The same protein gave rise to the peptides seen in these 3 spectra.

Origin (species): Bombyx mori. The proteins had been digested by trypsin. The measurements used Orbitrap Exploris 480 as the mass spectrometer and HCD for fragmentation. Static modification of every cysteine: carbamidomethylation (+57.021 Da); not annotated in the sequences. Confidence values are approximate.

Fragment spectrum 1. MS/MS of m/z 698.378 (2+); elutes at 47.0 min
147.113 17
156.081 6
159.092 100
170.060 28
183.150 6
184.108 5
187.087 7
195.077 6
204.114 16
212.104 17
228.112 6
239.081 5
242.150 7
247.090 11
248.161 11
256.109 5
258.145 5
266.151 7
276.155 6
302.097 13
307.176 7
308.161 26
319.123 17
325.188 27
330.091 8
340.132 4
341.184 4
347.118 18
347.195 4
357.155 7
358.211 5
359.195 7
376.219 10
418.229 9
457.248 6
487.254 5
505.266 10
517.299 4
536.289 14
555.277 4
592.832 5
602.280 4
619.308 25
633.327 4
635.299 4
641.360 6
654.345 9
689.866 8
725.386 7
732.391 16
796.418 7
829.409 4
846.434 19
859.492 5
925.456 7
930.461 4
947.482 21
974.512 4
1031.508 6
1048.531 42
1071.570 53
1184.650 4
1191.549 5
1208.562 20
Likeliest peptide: NPLPDKDVVAAEK (99%)
Peak assignments:
147.113 17 y1
156.081 6 ?
159.092 100 ?
170.060 28 ?
183.150 6 ?
184.108 5 a2
187.087 7 ?
195.077 6 b2-NH3
204.114 16 ?
212.104 17 b2
228.112 6 ?
239.081 5 ?
242.150 7 int. VAA
247.090 11 ?
248.161 11 ?
256.109 5 ?
258.145 5 y2-H2O
266.151 7 ?
276.155 6 y2
302.097 13 ?
307.176 7 b3-H2O
308.161 26 b3-NH3
319.123 17 ?
325.188 27 b3
330.091 8 ?
340.132 4 ?
341.184 4 int. PDK
347.118 18 ?
347.195 4 y3
357.155 7 ?
358.211 5 ?
359.195 7 ?
376.219 10 ?
418.229 9 y4
457.248 6 ?
487.254 5 ?
505.266 10 ?
517.299 4 y5
536.289 14 y10 2+
555.277 4 int. PDKDV
592.832 5 y11 2+
602.280 4 ?
619.308 25 ?
633.327 4 ?
635.299 4 ?
641.360 6 y12 2+
654.345 9 int. PDKDVV
689.866 8 precursor-NH3 2+
725.386 7 ?
732.391 16 ?
796.418 7 ?
829.409 4 ?
846.434 19 ?
859.492 5 y8
925.456 7 ?
930.461 4 ?
947.482 21 ?
974.512 4 y9
1031.508 6 ?
1048.531 42 ?
1071.570 53 y10
1184.650 4 y11
1191.549 5 ?
1208.562 20 ?
Another precursor seems to contribute: WCTTNLNEQTK (2+, m/z 697.82): 248.161 is y2, 347.118 is b2, 376.219 is y3, 505.266 is y4, 619.308 is y5, 732.391 is y6, 846.434 is y7, 947.482 is y8, 1048.531 is y9, 1208.562 is y10

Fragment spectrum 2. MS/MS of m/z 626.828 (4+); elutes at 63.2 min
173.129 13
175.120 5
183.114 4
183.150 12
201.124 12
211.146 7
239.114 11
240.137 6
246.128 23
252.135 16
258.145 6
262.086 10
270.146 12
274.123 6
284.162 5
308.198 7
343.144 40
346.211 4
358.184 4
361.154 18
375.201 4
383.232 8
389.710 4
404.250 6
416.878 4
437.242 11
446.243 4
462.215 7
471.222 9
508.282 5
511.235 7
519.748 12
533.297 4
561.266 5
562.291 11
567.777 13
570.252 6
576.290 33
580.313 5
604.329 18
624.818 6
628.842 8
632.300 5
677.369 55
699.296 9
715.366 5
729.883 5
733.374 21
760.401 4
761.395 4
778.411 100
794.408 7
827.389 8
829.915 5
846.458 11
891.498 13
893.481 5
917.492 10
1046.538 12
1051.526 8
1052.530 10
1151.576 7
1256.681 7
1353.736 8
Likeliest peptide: HTTTEEKNPLPPIEAIEAEKEK (99%)
Peak assignments:
173.129 13 ?
175.120 5 ?
183.114 4 ?
183.150 12 int. PL-CO
201.124 12 ?
211.146 7 int. PL
239.114 11 b2
240.137 6 ?
246.128 23 ?
252.135 16 ?
258.145 6 y2-H2O
262.086 10 ?
270.146 12 ?
274.123 6 ?
284.162 5 ?
308.198 7 int. PLP
343.144 40 ?
346.211 4 ?
358.184 4 y6-H2O 2+
361.154 18 ?
375.201 4 ?
383.232 8 ?
389.710 4 ?
404.250 6 y3
416.878 4 b11 3+
437.242 11 int. PPIE
446.243 4 ?
462.215 7 b8-H2O 2+
471.222 9 b8 2+
508.282 5 ?
511.235 7 b9-NH3 2+
519.748 12 b9 2+
533.297 4 y4
561.266 5 ?
562.291 11 ?
567.777 13 b10-NH3 2+
570.252 6 b5
576.290 33 b10 2+
580.313 5 y10 2+
604.329 18 y5
624.818 6 b11 2+
628.842 8 y11 2+
632.300 5 ?
677.369 55 y12 2+
699.296 9 b6
715.366 5 y6-H2O
729.883 5 b13 2+
733.374 21 y6
760.401 4 ?
761.395 4 ?
778.411 100 ?
794.408 7 b14 2+
827.389 8 b7
829.915 5 b15 2+
846.458 11 y7
891.498 13 ?
893.481 5 ?
917.492 10 y8
1046.538 12 y9
1051.526 8 ?
1052.530 10 ?
1151.576 7 b10
1256.681 7 y11
1353.736 8 y12

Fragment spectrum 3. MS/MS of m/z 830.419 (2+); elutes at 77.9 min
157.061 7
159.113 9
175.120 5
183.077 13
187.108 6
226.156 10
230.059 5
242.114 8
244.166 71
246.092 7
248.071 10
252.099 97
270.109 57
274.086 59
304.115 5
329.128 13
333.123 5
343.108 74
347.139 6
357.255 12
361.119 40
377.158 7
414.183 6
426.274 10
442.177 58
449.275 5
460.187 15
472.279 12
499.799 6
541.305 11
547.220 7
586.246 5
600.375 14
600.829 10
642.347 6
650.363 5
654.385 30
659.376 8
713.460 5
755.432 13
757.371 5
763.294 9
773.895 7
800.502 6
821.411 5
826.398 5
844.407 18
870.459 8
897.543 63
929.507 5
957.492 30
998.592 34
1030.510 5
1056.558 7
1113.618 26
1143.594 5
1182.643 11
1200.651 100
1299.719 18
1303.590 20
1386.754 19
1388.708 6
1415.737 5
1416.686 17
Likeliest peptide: [Acetyl]-ACSVSDTPSLKDLPK (99%)
Peak assignments:
157.061 7 ?
159.113 9 int. SV-CO
175.120 5 ?
183.077 13 ?
187.108 6 int. SV
226.156 10 y2-H2O
230.059 5 int. CS-H2O
242.114 8 ?
244.166 71 y2
246.092 7 a2
248.071 10 int. CS
252.099 97 ?
270.109 57 ?
274.086 59 b2
304.115 5 int. SDT
329.128 13 int. CSV-H2O
333.123 5 a3
343.108 74 b3-H2O
347.139 6 int. CSV
357.255 12 y3
361.119 40 b3
377.158 7 ?
414.183 6 ?
426.274 10 int. PSLK
442.177 58 b4-H2O
449.275 5 y8 2+
460.187 15 b4
472.279 12 y4
499.799 6 y9 2+
541.305 11 ?
547.220 7 b5
586.246 5 ?
600.375 14 y5
600.829 10 y11 2+
642.347 6 ?
650.363 5 y12 2+
654.385 30 int. PSLKDL
659.376 8 ?
713.460 5 y6
755.432 13 ?
757.371 5 b14 2+
763.294 9 b7
773.895 7 y14 2+
800.502 6 ?
821.411 5 precursor-H2O 2+
826.398 5 ?
844.407 18 ?
870.459 8 ?
897.543 63 y8
929.507 5 ?
957.492 30 ?
998.592 34 y9
1030.510 5 ?
1056.558 7 ?
1113.618 26 y10
1143.594 5 ?
1182.643 11 y11-H2O
1200.651 100 y11
1299.719 18 y12
1303.590 20 b12
1386.754 19 y13
1388.708 6 ?
1415.737 5 ?
1416.686 17 ?

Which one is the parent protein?
Thymosin beta (733028, A0A8R2M5U8).

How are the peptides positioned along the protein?
ACSVSDTPSLKDLPK (2-16), NPLPDKDVVAAEK (144-156), HTTTEEKNPLPPIEAIEAEKEK (175-196).

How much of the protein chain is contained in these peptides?
Of the 234 residues in the protein, the peptides cover 50, or 21%.